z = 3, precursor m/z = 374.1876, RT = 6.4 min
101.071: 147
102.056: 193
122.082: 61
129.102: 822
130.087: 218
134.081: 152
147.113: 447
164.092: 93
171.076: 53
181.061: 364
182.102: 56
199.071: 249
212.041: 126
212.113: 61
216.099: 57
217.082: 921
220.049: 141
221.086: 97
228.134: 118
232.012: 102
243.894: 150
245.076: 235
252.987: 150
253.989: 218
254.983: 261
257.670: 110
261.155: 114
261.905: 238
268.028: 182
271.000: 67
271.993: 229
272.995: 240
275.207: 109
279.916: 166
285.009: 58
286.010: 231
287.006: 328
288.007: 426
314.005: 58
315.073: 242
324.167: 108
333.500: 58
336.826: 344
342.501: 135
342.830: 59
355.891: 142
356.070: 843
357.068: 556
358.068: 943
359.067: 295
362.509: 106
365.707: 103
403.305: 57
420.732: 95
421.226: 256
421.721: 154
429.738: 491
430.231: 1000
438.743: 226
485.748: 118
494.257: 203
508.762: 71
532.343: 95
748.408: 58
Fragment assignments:
m/z 101.071: imm(Q)
m/z 102.056: imm(E)
m/z 129.102: y1-H2O
m/z 130.087: y1-NH3
m/z 147.113: y1
m/z 217.082: a2
m/z 245.076: b2
m/z 257.670: y4-H2O(2+)
m/z 275.207: y2
m/z 365.707: y6-H2O(2+)
m/z 403.305: y3
m/z 429.738: y7-H2O(2+)
m/z 430.231: y7-NH3(2+)
m/z 438.743: y7(2+)
m/z 494.257: y8-H2O(2+)
m/z 532.343: y4
Leading candidate: DEQSEEKKK
Confidence: high
Other contenders: n/a
Modified residues: none | Molecular formula: C45H77N13O20 | Monoisotopic mass: 1119.5408 Da | Precursor mass error: +0.2 ppm | Bond coverage: 5 of 8 | Protein match: Myosin-9 (MYH9, P35579) | Position in protein: 1577-1585 | Stretches of unproven order: D1-E2, Q3-E5

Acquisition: Biological source: Homo sapiens. Sample conditions: strain: HUVEC; material: endothelial cell lysate immunoprecipitate; genotype: p130Cas 15F mutant overexpression; treatment: untreated; time: 0 min; extract: p130Cas IP; method: nanoLC-MS/MS Q Exactive, label-free DDA. The protease here was trypsin. The peptide ions were fragmented by HCD.